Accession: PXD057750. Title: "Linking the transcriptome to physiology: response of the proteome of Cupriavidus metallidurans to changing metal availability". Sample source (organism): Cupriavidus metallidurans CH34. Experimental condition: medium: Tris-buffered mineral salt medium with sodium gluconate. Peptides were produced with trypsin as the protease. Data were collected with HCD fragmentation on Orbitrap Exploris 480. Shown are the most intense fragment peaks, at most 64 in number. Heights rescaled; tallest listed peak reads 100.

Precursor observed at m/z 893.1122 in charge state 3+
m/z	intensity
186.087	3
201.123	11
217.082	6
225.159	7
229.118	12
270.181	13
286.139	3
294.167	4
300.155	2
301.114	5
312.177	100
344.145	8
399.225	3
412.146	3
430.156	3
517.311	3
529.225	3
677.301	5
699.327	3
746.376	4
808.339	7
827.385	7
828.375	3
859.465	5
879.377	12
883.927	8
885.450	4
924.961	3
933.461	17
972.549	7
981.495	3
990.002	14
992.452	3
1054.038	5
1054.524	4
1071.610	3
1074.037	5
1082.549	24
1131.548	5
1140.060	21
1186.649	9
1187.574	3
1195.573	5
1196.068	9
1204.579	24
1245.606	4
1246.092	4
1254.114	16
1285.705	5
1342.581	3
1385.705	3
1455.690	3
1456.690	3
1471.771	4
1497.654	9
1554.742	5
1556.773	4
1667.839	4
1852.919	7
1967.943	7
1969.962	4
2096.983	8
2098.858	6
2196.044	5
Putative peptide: AVVEDGQIVIRPMNYLAMSYDHR
Conf.: very high
Lower-ranked matches: none
Elemental formula: C117H185N33O35S2 | Precursor error: -0.2 ppm | Matched intensity: 71% | Cleavages seen: 14 of 22 | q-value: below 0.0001 | Protein match: Dihydrolipoyllysine-residue succinyltransferase component of 2-oxoglutarate dehydrogenase complex (sucB, Q1LLP8) | Protein's organism: Cupriavidus metallidurans | Observed mass: 2676.315 Da
Fragment matches:
186.087	3	int(GQ)
201.123	11	int(VE-28)
217.082	6	none
225.159	7	none
229.118	12	int(VE)
270.181	13	b3
286.139	3	none
294.167	4	y2-18
300.155	2	none
301.114	5	int(DGQ)
312.177	100	y2
344.145	8	int(VED)
399.225	3	b4
412.146	3	none
430.156	3	int(EDGQ)
517.311	3	none
529.225	3	none
677.301	5	y5
699.327	3	b7
746.376	4	none
808.339	7	y6
827.385	7	y13^2
828.375	3	none
859.465	5	none
879.377	12	y7
883.927	8	y14^2
885.450	4	none
924.961	3	none
933.461	17	y15^2
972.549	7	none
981.495	3	y16-17^2
990.002	14	y16^2
992.452	3	none
1054.038	5	y17^2
1054.524	4	none
1071.610	3	none
1074.037	5	y18-17^2
1082.549	24	y18^2
1131.548	5	y19-17^2
1140.060	21	y19^2
1186.649	9	none
1187.574	3	none
1195.573	5	y20-18^2
1196.068	9	y20-17^2
1204.579	24	y20^2
1245.606	4	y21-17^2
1246.092	4	none
1254.114	16	y21^2
1285.705	5	none
1342.581	3	none
1385.705	3	none
1455.690	3	none
1456.690	3	none
1471.771	4	none
1497.654	9	y12
1554.742	5	none
1556.773	4	none
1667.839	4	none
1852.919	7	none
1967.943	7	none
1969.962	4	none
2096.983	8	none
2098.858	6	none
2196.044	5	none